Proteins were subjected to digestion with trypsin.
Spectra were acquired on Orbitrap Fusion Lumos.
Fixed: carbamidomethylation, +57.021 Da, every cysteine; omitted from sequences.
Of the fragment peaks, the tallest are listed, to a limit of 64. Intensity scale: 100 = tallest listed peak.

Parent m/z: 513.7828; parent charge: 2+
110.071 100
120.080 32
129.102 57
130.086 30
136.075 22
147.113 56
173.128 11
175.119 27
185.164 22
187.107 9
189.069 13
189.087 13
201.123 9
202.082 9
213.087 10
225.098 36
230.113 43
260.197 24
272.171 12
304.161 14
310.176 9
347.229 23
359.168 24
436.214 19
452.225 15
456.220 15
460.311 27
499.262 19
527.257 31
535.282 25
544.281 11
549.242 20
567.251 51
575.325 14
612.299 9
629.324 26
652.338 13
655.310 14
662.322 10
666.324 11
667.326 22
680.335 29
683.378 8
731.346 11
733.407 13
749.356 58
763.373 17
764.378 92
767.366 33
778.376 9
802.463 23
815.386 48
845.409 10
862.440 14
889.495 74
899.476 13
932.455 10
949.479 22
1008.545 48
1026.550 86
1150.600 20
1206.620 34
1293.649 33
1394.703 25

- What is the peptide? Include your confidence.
  HSNIDLSLK (99%)

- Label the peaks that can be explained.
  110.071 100 imm. H
120.080 32 n/a
129.102 57 y1-18
130.086 30 y1-17
136.075 22 n/a
147.113 56 y1
173.128 11 n/a
175.119 27 n/a
185.164 22 n/a
187.107 9 n/a
189.069 13 n/a
189.087 13 n/a
201.123 9 n/a
202.082 9 n/a
213.087 10 n/a
225.098 36 b2
230.113 43 n/a
260.197 24 y2
272.171 12 n/a
304.161 14 n/a
310.176 9 n/a
347.229 23 y3
359.168 24 n/a
436.214 19 n/a
452.225 15 b4
456.220 15 n/a
460.311 27 y4
499.262 19 n/a
527.257 31 n/a
535.282 25 n/a
544.281 11 n/a
549.242 20 b5-18
567.251 51 b5
575.325 14 n/a
612.299 9 n/a
629.324 26 n/a
652.338 13 a6
655.310 14 n/a
662.322 10 b6-18
666.324 11 n/a
667.326 22 n/a
680.335 29 b6
683.378 8 n/a
731.346 11 n/a
733.407 13 n/a
749.356 58 b7-18
763.373 17 n/a
764.378 92 n/a
767.366 33 b7
778.376 9 n/a
802.463 23 y7
815.386 48 n/a
845.409 10 n/a
862.440 14 b8-18
889.495 74 y8
899.476 13 n/a
932.455 10 n/a
949.479 22 n/a
1008.545 48 n/a
1026.550 86 precursor
1150.600 20 n/a
1206.620 34 n/a
1293.649 33 n/a
1394.703 25 n/a

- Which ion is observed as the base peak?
  The ion imm. H accounts for m/z 110.071: the immonium ion of histidine.

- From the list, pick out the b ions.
  b2, b4, b5, b6 and b7.

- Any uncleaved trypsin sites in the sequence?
  No missed cleavages.

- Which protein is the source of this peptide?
  Vitellinogen open beta-sheet domain-containing protein (g.21242, A0A1B6GA61, Cuerna arida), residues 195 to 203.